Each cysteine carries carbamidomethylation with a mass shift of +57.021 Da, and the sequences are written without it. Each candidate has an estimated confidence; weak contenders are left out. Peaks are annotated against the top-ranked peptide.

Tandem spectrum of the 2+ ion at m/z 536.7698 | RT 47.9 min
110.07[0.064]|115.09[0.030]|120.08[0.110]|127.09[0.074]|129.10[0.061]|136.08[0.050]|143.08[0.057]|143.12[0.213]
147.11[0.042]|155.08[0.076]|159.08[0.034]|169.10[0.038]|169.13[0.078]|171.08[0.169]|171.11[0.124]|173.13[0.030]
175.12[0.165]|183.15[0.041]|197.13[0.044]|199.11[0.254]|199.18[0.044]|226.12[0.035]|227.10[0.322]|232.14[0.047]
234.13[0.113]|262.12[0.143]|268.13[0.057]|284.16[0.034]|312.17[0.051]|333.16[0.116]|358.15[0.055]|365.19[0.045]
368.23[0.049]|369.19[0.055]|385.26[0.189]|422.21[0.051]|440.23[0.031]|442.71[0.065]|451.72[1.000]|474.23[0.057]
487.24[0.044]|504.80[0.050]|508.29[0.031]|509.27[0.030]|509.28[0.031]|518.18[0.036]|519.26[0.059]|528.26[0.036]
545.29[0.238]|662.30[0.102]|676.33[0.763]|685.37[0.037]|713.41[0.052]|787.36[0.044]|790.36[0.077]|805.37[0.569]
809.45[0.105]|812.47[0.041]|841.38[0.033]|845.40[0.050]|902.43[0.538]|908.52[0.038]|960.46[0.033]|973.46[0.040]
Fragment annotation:
175.12,y1 +R
385.26,y3 +PI
545.29,y4 +C
676.33,y5 +M
805.37,y6 +E
902.43,y7 +P
451.72,y7(2+)
973.46,y8 +A
487.24,y8(2+)
171.11,b2 +VA
368.23,y3-17
787.36,y6-18
442.71,y7-18(2+)
143.12,a2
528.26,precursor-17(2+)
169.10,internal-AP
199.11,internal-PE-28
227.10,internal-PE
358.15,internal-PEM
518.18,internal-PEMC
Top candidate: VAPEMCPIR 0.99
Molecular formula: C45H77N13O13S2
Theoretical neutral mass: 1071.5205 Da
Mass error: +4.2 ppm
Bond coverage: 7 of 8
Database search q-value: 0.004
Source protein: Fibrillin-1 (FBN1, P35555)
Taxon: Homo sapiens
Specificity: one end was not made by the enzyme
Residues whose order the peaks leave open: P7-I8

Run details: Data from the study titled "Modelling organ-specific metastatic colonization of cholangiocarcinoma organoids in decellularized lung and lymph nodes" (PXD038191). The material is from Homo sapiens. Recorded for this sample: material: decellularized lung tissue. The sample was digested using trypsin. The spectra come from Orbitrap Fusion Lumos, and fragmentation was by HCD.